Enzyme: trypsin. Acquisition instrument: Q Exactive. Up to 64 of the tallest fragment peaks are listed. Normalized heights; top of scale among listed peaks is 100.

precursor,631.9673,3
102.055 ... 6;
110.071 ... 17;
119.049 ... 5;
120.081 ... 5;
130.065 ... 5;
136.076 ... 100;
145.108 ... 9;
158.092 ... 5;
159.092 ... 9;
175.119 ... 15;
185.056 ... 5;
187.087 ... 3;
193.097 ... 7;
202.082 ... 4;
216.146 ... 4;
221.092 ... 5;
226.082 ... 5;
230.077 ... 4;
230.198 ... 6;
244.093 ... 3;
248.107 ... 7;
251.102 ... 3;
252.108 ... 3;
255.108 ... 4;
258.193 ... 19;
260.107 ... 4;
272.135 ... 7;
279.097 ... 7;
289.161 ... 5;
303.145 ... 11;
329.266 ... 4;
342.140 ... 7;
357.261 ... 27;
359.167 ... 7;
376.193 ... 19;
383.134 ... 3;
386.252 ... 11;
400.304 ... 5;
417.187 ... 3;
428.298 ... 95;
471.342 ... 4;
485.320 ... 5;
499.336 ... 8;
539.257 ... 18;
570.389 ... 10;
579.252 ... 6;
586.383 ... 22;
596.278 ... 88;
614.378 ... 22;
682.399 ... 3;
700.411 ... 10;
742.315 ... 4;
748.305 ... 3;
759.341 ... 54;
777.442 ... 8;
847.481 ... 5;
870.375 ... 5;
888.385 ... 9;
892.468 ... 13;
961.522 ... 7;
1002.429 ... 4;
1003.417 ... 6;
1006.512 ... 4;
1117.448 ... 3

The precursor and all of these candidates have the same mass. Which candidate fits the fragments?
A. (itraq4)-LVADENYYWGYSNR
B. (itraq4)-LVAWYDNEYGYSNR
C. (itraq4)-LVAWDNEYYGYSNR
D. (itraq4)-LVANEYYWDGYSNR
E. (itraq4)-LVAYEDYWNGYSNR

Answer: B ((itraq4)-LVAWYDNEYGYSNR). Matching b and y ions: 8 for A, 16 for B, 10 for C, 8 for D and 8 for E.

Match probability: 99%
Peak annotations:
| m/z | ion |
|---|---|
| 136.076 | Imm-Y |
| 428.298 | b3+ |
| 596.278 | y5+ |
| 759.341 | y6+ |
| 357.261 | b2+ |
| 586.383 | a4+ |
| 614.378 | b4+ |
| 376.193 | y3+ |
| 258.193 | b1+ |
| 539.257 | y4+ |
| 175.119 | y1+ |
| 892.468 | b6+ |
| 159.092 | Imm-W |
| 888.385 | y7+ |
| 145.108 | tag ion |
| 777.442 | b5+ |
| 272.135 | y2-NH3+ |
| 193.097 | int YG-CO |
| 359.167 | y3-NH3+ |
| 279.097 | int YD |
| 230.198 | a1+ |
| 579.252 | y5-NH3+ |
| 102.055 | Imm-E |
| 158.092 | y1-NH3+ |
| 400.304 | a3+ |
| 221.092 | int YG |
| 870.375 | y7-H2O+ |
| 289.161 | y2+ |
| 226.082 | int NE-H2O |
| 329.266 | a2+ |
| 1006.512 | b7+ |
| 230.077 | int DN |
| 1002.429 | y8+ |
| 202.082 | int SN |
| 742.315 | y6-NH3+ |
| 244.093 | int NE |
| 251.102 | int YS |
| 1117.448 | y9+ |